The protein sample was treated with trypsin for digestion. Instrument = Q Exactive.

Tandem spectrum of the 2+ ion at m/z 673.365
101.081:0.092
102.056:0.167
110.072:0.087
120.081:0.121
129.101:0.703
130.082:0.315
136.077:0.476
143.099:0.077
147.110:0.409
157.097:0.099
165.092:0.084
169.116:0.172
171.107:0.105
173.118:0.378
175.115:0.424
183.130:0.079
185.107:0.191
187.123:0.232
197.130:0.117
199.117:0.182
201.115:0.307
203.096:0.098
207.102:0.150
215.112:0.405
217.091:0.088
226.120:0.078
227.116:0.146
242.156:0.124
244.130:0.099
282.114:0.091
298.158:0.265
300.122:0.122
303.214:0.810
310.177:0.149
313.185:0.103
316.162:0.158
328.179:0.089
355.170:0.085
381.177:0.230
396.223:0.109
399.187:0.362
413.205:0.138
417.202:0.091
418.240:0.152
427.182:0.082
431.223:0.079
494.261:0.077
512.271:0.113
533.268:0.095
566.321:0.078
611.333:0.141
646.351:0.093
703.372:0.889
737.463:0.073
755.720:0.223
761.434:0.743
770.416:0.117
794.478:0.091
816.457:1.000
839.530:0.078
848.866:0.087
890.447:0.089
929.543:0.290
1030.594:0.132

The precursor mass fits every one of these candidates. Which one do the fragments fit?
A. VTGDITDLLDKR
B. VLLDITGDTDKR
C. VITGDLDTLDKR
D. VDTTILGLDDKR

D. Counting the matched b and y ions gives 2 for A, 2 for B, 2 for C and 10 for D.

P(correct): 90%
Peak assignments: 816.46 y7, 703.37 y6, 303.21 y2, 399.19 b4-H2O, 929.54 y8, 418.24 y3, 1030.59 y9, 512.27 b5-H2O, 533.27 y4, 646.35 y5, 417.20 b4, 566.32 y10^2+